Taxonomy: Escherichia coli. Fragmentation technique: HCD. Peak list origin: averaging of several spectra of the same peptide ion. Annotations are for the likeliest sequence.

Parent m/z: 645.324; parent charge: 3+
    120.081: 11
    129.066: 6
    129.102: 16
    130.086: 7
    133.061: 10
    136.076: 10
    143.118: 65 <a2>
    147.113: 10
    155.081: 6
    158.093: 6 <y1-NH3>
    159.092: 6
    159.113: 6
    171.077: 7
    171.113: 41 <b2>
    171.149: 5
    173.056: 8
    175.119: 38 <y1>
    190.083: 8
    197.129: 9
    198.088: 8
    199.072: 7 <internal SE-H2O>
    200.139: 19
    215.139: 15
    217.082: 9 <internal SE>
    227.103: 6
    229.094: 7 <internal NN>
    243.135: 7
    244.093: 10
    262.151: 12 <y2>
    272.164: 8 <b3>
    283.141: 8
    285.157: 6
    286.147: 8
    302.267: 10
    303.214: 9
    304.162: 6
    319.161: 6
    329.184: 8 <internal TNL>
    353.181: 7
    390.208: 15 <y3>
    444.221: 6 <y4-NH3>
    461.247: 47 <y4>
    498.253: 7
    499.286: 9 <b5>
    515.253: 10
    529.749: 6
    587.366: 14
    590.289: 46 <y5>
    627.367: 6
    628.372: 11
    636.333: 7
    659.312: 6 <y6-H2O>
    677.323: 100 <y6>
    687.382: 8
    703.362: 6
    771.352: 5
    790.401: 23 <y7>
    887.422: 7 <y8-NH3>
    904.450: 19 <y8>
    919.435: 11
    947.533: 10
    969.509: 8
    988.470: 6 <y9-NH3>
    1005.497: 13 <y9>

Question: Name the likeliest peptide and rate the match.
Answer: AVTNLNNTTTNLSEAQSR (99%)